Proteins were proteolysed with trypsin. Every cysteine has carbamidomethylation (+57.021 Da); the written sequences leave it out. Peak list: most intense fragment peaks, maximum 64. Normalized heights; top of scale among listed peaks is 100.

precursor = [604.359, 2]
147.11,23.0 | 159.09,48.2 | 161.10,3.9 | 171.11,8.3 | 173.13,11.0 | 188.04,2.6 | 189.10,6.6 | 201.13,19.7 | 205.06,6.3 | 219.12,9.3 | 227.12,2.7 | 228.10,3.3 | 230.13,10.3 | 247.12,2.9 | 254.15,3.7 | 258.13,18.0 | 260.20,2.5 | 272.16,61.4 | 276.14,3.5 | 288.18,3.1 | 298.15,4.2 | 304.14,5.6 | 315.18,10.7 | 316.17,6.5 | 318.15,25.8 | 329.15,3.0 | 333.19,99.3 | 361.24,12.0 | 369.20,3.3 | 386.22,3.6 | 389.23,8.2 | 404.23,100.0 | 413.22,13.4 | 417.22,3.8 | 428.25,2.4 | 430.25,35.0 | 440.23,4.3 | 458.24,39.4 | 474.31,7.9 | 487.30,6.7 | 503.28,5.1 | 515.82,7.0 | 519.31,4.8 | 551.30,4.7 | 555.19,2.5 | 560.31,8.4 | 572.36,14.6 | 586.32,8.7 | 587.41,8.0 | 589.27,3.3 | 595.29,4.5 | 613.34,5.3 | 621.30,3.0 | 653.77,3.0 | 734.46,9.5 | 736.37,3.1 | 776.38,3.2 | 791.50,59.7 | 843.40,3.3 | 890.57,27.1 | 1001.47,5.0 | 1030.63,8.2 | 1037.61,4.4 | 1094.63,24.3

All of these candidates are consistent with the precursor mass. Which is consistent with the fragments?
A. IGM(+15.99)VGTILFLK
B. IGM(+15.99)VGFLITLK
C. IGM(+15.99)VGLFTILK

Candidate B.

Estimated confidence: 0.99
Labelled peaks: 147.11 is y1+, 171.11 is b2+, 254.15 is b3-CH4SO+, 260.20 is y2+, 304.14 is GM(+15.99)V internal, 318.15 is b3+, 361.24 is y3+, 417.22 is b4+, 519.31 is y9++, 572.36 is p-CH4SO++, 587.41 is y5+, 621.30 is b6+, 791.50 is y7+, 890.57 is y8+, 1030.63 is y10-CH4SO+, 1037.61 is y9+, 1094.63 is y10+